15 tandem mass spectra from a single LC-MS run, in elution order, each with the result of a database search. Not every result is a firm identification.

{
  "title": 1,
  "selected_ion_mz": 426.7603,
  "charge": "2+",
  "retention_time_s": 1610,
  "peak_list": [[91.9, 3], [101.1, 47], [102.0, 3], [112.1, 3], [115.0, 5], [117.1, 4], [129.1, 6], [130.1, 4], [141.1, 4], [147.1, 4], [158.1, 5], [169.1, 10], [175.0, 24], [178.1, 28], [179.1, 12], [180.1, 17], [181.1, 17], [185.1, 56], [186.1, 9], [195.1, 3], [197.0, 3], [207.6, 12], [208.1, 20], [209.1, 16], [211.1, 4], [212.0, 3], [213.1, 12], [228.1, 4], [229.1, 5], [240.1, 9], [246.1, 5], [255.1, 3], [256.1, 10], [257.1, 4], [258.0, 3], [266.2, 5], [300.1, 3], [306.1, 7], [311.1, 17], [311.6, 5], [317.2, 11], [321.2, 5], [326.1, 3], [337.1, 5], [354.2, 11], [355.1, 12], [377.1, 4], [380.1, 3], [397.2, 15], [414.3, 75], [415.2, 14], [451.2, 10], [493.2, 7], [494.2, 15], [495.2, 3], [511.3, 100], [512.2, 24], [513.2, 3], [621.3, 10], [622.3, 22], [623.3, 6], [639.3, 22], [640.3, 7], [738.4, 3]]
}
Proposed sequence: LVQPPAAR with an M+1 precursor
Probability: 99%
Chemical formula: C38H66N12O10 | Calculated mass: 850.5025 Da | Neutral mass: 851.506 Da (M+1 peak)
Fragment ions: 511.3 y5; 414.3 y4; 185.1 a2; 175.0 y1; 512.2 y5+i; 639.3 y6; 622.3 y6-17; 494.2 y5-17; 397.2 y4-17; 415.2 y4+i; 213.1 b2; 207.6 y4^2; 317.2 y3; 621.3 y6-18; 256.1 y5^2; 640.3 y6+i; 493.2 y5-18; 623.3 y6-17+i; 246.1 y2; 158.1 y1-17; 300.1 y3-17; 195.1 b2-18; 495.2 y5-17+i; 738.4 y7

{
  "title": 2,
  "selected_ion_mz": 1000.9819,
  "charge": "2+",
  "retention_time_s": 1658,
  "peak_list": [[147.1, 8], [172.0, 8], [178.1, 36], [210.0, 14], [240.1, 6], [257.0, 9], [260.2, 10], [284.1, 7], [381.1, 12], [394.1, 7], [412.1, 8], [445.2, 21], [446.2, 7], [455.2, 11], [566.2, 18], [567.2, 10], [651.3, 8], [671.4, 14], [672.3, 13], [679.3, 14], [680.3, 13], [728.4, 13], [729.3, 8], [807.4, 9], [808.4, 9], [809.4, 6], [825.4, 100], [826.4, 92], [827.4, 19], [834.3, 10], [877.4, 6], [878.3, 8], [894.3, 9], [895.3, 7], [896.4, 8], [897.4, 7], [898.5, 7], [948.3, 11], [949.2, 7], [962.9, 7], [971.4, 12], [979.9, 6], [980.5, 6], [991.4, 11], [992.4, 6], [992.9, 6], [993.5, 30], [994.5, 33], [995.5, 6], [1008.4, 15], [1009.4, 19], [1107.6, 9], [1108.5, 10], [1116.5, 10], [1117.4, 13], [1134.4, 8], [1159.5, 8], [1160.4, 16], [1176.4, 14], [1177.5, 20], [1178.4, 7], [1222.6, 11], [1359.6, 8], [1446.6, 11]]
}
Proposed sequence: (+43.01)-QQQQSHNNPAPGPEGQLK
Probability: 50%
Neutral mass: 1999.949 Da
Fragment ions: 825.4 y8; 993.5 y10; 445.2 y4; 1008.4 b8; 671.4 y6; 1176.4 b10; 728.4 y7; 991.4 b8-17; 260.2 y2; 808.4 y8-17; 807.4 y8-18 or b15^2; 894.3 b7; 1107.6 y11; 147.1 y1; 896.4 y9; 172.0 b1; 1159.5 b10-17; 446.2 y4+i; 980.5 a8; 877.4 b7-17; 992.4 b8-17+i; 809.4 y8-17+i

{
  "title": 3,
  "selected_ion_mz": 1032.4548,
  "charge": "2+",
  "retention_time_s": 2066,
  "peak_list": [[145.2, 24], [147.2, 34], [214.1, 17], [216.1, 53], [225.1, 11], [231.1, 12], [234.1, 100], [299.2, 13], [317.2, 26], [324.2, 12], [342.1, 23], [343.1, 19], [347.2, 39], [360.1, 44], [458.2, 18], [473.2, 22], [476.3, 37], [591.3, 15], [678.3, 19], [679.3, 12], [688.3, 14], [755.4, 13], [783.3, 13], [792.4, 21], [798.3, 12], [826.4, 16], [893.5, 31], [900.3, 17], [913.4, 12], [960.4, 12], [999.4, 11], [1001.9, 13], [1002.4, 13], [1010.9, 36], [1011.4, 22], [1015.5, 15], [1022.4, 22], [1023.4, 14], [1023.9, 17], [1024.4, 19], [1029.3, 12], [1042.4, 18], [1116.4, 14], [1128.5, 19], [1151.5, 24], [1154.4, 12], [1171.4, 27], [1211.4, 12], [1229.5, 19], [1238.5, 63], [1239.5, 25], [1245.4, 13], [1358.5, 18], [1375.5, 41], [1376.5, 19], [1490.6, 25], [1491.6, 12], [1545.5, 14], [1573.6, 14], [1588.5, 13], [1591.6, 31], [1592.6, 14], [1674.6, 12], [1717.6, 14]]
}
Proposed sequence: (+43.01)-TSQLTDHSEETNSDELSK
Probability: 85%
Chemical formula: C81H130N24O39 | Calculated mass: 2062.8927 Da | Neutral mass: 2062.895 Da
Fragment ions: 234.1 y2; 1238.5 y11; 216.1 y2-18; 360.1 b3; 1375.5 y12; 347.2 y3; 476.3 y4; 147.2 y1; 1591.6 y14; 893.5 y8; 1171.4 b10; 1490.6 y13; 1239.5 y11+i; 145.2 b1; 1151.5 y10; 342.1 b3-18; 1022.4 y9; 473.2 b4; 792.4 y7; 678.3 y6; 1024.4 b9-18; 1376.5 y12+i; 1042.4 b9; 1358.5 y12-17 or a12; 458.2 y4-18; 214.1 b2-18; 826.4 b7; 591.3 y5; 1717.6 b15; 1592.6 y14+i; 688.3 y12^2; 1588.5 b14; 1491.6 y13+i; 1154.4 b10-17; 960.4 y17^2; 913.4 b8; 798.3 a7

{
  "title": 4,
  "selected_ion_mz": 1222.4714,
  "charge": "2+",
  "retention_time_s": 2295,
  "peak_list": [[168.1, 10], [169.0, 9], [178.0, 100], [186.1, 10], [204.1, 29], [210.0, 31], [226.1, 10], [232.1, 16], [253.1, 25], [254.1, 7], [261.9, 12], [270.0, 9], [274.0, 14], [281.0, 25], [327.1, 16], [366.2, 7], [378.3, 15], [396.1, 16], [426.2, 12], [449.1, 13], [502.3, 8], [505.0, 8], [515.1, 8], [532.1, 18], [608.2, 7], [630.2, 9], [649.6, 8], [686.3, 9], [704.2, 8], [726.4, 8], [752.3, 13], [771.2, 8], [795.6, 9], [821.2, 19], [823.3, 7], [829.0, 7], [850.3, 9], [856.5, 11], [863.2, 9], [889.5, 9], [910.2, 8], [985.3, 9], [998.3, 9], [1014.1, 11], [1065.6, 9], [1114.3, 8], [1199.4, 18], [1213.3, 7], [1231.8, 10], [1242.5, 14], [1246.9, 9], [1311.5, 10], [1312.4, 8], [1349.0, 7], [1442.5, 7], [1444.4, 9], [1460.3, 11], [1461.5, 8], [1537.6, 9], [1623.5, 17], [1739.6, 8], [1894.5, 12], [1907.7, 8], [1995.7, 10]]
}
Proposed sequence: C(+39.99)HPATGVDYTC(+57.02)EC(+57.02)ASGYQGDGR
Probability: 75%
Neutral mass: 2442.928 Da
Fragment ions: 281.0 b2; 253.1 a2; 821.2 b8; 1199.4 y11; 532.1 b5-18 or y5; 1623.5 y14; 232.1 y2; 449.1 b4; 752.3 y7; 1894.5 y17 or b17-18; 1460.3 y13; 1995.7 y18; 998.3 y18^2; 515.1 y5-17; 1461.5 y13+i; 910.2 y9; 1442.5 y13-18; 1213.3 parent-18^2

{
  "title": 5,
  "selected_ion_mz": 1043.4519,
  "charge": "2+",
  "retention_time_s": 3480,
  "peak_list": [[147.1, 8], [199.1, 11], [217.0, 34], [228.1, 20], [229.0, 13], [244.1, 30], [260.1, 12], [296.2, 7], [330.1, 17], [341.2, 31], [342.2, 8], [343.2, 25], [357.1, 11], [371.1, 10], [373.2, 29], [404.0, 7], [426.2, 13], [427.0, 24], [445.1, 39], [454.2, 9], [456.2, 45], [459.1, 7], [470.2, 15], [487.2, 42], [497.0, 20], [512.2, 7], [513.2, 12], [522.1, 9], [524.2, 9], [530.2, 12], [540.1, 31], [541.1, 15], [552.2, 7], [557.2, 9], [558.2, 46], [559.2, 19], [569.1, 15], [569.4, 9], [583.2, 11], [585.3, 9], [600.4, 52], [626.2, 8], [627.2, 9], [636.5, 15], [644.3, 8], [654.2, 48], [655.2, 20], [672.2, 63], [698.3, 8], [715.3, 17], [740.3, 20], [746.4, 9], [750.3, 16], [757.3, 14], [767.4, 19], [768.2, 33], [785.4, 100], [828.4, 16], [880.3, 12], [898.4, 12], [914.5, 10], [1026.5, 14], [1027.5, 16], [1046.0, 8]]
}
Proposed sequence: no peptide assigned
Neutral mass: 2084.889 Da

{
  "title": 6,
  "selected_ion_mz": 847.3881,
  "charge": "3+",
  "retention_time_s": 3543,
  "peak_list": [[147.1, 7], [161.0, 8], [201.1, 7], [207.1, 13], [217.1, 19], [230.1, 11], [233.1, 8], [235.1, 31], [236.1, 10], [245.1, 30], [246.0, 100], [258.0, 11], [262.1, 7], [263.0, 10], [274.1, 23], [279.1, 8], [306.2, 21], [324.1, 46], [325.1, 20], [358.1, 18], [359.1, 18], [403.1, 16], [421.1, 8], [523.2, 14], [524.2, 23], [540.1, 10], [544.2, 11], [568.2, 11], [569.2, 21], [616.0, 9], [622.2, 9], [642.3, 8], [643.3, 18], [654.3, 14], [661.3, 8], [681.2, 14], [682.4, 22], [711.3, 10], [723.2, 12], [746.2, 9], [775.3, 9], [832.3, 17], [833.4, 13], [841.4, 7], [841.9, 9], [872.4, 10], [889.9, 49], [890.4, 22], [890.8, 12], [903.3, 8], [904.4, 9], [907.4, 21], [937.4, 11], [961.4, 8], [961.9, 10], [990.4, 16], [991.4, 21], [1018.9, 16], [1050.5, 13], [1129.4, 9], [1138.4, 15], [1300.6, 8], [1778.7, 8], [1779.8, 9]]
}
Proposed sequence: C(+57.02)IETPC(+57.02)PPDYQRDPVSGFC(+57.02)LK with an M+1 precursor
Probability: 90%
Chemical formula: C109H167N29O35S3 | Calculated mass: 2538.1342 Da | Neutral mass: 2539.142 Da (M+1 peak)
Fragment ions: 246.0 a2; 889.9 y15^2; 274.1 b2; 907.4 y8; 1018.9 y17^2; 403.1 b3; 654.3 y11^2; 681.2 b11^2; 937.4 b8-18; 711.3 y6; 841.9 y14^2; 1779.8 y15+i; 1778.7 y15; 147.1 y1

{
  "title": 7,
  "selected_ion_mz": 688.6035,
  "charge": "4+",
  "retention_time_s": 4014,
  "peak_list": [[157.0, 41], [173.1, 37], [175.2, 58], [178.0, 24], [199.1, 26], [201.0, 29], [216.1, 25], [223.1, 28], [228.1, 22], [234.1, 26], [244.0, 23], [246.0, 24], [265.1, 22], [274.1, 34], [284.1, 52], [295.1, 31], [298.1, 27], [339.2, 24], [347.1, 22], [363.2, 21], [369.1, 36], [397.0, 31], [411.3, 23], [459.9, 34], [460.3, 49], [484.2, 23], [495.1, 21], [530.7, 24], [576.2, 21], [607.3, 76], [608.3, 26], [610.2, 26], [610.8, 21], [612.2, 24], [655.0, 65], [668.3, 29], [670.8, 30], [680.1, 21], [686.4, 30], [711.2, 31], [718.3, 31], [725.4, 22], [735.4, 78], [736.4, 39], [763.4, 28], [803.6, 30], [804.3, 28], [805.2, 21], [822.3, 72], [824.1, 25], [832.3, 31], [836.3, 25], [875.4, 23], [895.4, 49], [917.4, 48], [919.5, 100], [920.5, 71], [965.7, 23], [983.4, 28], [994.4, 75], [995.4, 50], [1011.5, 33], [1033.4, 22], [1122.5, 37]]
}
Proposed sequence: C(+57.02)IIHAENGVKPEGLSLNPSQFLGDR
Probability: 99%
Chemical formula: C119H191N35O38S | Calculated mass: 2750.3810 Da | Neutral mass: 2750.385 Da
Fragment ions: 919.5 y8; 735.4 y6; 607.3 y5; 994.4 b9; 822.3 y7; 920.5 y8+i; 175.2 y1; 995.4 b9+i; 895.4 b8; 460.3 y4; 917.4 b17^2; 157.0 y1-18; 736.4 y6+i; 1122.5 b10; 274.1 b2; 803.6 b15^2; 804.3 y7-18; 298.1 b5^2; 608.3 y5+i; 246.0 a2; 965.7 b18^2; 1033.4 y9; 347.1 y3; 610.8 b11^2; 363.2 b6^2

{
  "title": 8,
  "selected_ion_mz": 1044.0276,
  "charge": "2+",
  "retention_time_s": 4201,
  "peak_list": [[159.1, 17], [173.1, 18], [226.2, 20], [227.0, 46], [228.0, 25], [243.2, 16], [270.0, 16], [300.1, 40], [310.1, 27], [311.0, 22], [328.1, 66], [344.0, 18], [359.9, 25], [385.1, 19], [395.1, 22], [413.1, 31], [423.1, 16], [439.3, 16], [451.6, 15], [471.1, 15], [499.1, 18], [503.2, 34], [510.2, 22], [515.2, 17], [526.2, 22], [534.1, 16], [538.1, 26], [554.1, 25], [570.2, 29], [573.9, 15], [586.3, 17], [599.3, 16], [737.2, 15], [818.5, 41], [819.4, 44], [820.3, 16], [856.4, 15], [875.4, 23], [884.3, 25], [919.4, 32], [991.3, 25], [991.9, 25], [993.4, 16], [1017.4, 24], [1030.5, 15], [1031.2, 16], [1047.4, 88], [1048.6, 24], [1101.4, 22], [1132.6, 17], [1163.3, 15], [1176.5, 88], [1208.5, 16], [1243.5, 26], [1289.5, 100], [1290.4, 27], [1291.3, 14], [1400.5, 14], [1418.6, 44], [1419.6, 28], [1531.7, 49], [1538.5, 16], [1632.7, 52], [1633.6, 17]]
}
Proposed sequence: LNPETLELEQTWETNIR with an M+1 precursor
Probability: 99%
Chemical formula: C91H144N24O32 | Calculated mass: 2085.0378 Da | Neutral mass: 2086.041 Da (M+1 peak)
Fragment ions: 1289.5 y10; 1176.5 y9; 1047.4 y8; 1632.7 y13; 1531.7 y12; 1418.6 y11; 818.5 y6; 503.2 y4; 919.4 y7; 1419.6 y11+i; 1290.4 y10+i; 538.1 b5-17; 1048.6 y8+i; 385.1 y3-17; 159.1 immonium W; 1633.6 y13+i; 270.0 y2-18

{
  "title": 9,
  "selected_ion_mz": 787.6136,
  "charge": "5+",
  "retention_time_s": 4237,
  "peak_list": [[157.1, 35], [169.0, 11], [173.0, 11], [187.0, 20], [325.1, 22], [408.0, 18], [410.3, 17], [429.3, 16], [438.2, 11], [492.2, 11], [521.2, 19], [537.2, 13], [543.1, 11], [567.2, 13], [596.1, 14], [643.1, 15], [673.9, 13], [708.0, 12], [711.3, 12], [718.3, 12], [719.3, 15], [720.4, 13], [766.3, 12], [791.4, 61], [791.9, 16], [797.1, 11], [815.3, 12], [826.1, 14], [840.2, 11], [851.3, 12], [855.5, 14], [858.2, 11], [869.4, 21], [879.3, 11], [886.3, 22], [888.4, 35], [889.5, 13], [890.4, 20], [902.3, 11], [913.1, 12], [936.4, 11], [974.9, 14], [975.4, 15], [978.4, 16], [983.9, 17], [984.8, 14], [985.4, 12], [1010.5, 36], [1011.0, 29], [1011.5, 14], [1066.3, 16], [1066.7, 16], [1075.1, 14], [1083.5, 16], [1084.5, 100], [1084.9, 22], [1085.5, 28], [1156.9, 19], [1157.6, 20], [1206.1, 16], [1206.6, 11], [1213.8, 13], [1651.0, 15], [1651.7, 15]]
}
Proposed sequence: unidentified
Neutral mass: 3933.032 Da

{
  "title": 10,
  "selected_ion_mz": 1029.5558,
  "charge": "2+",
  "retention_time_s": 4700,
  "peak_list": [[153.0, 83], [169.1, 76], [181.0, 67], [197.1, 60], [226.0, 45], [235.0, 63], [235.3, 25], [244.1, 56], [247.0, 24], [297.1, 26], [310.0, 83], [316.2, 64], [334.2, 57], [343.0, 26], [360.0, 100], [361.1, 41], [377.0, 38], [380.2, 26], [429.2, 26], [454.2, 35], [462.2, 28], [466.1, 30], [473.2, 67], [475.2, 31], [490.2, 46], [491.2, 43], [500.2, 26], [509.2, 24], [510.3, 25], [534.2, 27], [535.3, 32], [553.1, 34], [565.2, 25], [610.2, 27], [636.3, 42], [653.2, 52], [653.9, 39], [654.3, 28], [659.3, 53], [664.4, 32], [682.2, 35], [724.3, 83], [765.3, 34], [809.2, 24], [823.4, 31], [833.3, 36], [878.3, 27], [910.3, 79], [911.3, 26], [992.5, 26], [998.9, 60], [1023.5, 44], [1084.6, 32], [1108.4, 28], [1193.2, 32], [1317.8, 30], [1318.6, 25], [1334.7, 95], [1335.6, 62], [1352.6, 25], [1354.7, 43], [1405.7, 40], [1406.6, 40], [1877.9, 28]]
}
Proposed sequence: (+43.01)-HPVLYAPTILSVATQYNK
Probability: 85%
Chemical formula: C95H148N24O27 | Calculated mass: 2057.0946 Da | Neutral mass: 2057.097 Da
Fragment ions: 1334.7 y12; 724.3 y6 or b6; 153.0 a1; 910.3 y8; 181.0 b1; 1335.6 y12+i; 244.1 y2-17; 653.2 y5 or b5; 490.2 b4; 1023.5 y9; 1405.7 y13; 1406.6 y13+i; 377.0 b3; 823.4 y7; 462.2 a4; 1877.9 y17; 534.2 y4-18; 610.2 y11-18^2; 911.3 y8+i; 509.2 b9-18^2

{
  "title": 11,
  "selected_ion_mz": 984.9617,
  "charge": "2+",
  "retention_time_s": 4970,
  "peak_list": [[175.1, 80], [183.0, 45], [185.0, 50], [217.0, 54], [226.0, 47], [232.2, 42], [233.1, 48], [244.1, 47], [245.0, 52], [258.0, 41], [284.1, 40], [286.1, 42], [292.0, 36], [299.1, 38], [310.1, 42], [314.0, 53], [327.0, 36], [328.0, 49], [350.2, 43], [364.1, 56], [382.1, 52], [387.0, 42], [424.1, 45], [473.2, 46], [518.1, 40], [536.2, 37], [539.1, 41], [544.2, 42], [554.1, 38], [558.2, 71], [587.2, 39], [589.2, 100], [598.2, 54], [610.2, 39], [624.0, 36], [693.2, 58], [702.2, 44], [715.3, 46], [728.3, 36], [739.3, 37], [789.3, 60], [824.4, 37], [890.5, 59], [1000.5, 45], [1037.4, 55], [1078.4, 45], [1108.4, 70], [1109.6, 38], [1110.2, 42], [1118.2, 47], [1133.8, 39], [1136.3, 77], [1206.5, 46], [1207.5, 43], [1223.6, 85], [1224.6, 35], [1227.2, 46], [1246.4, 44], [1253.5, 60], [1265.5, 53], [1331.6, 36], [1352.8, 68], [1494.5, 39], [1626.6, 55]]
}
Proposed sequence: RWGTDEDAFTDILC(+57.02)LR with an M+1 precursor
Probability: 35%
Neutral mass: 1967.909 Da (M+1 peak)
Fragment ions: 1223.6 y10; 175.1 y1; 1108.4 y9; 1352.8 y11; 789.3 y6; 890.5 y7; 1037.4 y8; 598.2 b5-18; 382.1 b3-18; 1078.4 b9; 1109.6 y9+i; 728.3 b6-17; 1224.6 y10+i

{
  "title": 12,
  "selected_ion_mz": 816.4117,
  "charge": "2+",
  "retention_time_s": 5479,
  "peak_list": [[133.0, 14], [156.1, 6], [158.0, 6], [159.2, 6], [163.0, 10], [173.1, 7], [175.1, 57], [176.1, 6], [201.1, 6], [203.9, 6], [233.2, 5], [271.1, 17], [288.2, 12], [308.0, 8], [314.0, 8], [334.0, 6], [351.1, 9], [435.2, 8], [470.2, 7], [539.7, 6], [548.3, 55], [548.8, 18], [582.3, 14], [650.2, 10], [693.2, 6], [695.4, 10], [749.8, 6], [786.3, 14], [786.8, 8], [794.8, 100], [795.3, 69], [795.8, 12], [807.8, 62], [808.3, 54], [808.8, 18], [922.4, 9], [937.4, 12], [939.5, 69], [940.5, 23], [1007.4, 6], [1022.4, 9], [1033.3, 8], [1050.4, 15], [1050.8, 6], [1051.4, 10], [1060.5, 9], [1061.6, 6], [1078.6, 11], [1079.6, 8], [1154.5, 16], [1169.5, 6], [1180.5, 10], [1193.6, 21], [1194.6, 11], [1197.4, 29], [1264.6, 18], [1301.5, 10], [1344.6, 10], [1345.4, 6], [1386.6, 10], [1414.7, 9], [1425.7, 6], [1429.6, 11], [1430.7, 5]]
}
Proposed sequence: (+43.01)-FC(+57.02)ADRPFLFFIR
Probability: 70%
Neutral mass: 1630.809 Da
Fragment ions: 939.5 y7; 175.1 y1; 548.3 y8^2; 808.3 parent-17^2; 1197.4 b9; 940.5 y7+i; 1193.6 y9-17; 1264.6 y10-17; 271.1 y2-17; 1050.4 b8; 582.3 y4; 937.4 b7; 288.2 y2; 1078.6 y8-17; 1194.6 y9-17+i; 1180.5 b9-17; 695.4 y5; 163.0 a1; 1344.6 b10; 351.1 b2; 922.4 y7-17; 1033.3 b8-17; 435.2 y3; 1079.6 y8-17+i; 470.2 y7^2; 1169.5 a9; 1345.4 b10+i; 693.2 b5; 158.0 y1-17

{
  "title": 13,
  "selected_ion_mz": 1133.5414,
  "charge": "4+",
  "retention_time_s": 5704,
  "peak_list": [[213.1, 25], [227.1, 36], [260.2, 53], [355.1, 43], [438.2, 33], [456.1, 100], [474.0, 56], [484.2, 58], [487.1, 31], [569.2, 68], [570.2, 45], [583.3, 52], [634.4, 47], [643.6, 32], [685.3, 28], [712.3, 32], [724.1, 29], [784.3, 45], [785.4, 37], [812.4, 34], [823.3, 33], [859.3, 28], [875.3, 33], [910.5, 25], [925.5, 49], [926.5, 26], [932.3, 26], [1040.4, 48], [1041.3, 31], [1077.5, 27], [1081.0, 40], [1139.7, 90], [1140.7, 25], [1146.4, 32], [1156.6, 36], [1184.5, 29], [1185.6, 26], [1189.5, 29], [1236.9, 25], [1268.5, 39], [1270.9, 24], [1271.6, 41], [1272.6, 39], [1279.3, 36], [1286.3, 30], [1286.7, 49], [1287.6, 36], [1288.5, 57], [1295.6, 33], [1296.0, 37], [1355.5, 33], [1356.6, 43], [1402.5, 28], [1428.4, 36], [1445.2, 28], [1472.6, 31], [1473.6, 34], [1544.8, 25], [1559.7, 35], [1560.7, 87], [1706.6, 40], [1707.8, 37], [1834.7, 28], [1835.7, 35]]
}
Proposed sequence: DTLM(+15.99)ITGTPEVTC(+57.02)VVVNVGHDNPEVQFSWFVDDVEVHTAR with an M+2 precursor
Probability: 80%
Neutral mass: 4530.136 Da (M+2 peak)
Fragment ions: 1560.7 y13; 484.2 y4; 583.3 y5; 1081.0 y18^2; 1156.6 b11-18; 1835.7 y15; 1473.6 y12; 712.3 y6; 1189.5 y31-18^3; 1402.5 b26-18^2

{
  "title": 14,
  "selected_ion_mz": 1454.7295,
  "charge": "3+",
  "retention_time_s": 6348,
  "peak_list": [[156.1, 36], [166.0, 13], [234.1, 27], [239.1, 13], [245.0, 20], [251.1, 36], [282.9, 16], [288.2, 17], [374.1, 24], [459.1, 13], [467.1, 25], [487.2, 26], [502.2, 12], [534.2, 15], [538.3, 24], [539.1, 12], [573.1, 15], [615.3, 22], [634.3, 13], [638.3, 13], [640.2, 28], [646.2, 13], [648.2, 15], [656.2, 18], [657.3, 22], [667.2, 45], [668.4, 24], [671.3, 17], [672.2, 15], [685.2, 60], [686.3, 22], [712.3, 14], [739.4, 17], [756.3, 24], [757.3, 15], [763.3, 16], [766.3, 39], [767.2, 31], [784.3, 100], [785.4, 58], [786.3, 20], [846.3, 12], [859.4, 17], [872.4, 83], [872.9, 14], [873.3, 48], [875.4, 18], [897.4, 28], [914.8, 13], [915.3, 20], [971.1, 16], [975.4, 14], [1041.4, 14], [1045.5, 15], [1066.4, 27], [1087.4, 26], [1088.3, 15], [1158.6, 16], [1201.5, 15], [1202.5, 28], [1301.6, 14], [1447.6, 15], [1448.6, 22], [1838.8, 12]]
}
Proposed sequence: LHTDAFVPGQPFELQFLVLENEYQVFVNSKPIC(+57.02)QFAH
Probability: 90%
Chemical formula: C204H297N49O56S | Calculated mass: 4361.1620 Da | Neutral mass: 4361.167 Da
Fragment ions: 784.3 b7; 872.4 y7; 685.2 b6; 785.4 b7+i; 667.2 b6-18; 766.3 b7-18; 251.1 b2; 156.1 y1; 1202.5 y20-18^2; 1066.4 b10; 1087.4 y9; 467.1 b4; 538.3 b5; 668.4 b6-18+i; 756.3 a7; 374.1 y3; 686.3 b6+i; 657.3 a6; 971.1 b17^2; 534.2 b10^2; 1447.6 y12; 1088.3 y9+i; 1201.5 y10; 975.4 y24^3; 914.8 b16^2; 502.2 y4

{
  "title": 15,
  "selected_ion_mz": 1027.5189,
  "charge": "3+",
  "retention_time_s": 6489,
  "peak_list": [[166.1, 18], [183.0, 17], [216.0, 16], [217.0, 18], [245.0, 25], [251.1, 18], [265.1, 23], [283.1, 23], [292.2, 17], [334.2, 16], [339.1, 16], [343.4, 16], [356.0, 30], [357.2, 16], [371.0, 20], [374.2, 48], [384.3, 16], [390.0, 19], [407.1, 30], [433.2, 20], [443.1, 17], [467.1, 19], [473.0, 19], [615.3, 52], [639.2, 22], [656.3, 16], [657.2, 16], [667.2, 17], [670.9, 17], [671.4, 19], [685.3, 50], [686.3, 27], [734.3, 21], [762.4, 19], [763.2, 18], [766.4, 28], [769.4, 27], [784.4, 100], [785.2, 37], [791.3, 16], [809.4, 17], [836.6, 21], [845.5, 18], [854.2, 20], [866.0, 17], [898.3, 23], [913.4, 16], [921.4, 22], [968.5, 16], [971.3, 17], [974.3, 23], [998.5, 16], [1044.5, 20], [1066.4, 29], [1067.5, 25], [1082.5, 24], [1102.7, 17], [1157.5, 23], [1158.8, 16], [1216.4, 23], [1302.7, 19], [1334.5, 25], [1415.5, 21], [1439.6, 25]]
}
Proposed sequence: LHTDAFVPGQPFELQFLVLENEYQVF
Probability: 90%
Chemical formula: C147H210N32O41 | Calculated mass: 3079.5331 Da | Neutral mass: 3079.535 Da
Fragment ions: 784.4 b7; 685.3 y5 or b6; 785.2 b7+i; 1066.4 b10; 766.4 b7-18; 1439.6 b13; 1067.5 b10+i; 265.1 y2; 467.1 b4; 166.1 y1; 251.1 b2; 971.3 b17^2; 667.2 y5-18 or b6-18; 334.2 b3-18; 343.4 b6^2

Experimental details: Proteolysis was carried out with trypsin. The data were collected using HCD fragmentation. Fragment m/z values are accurate only to about 0.5.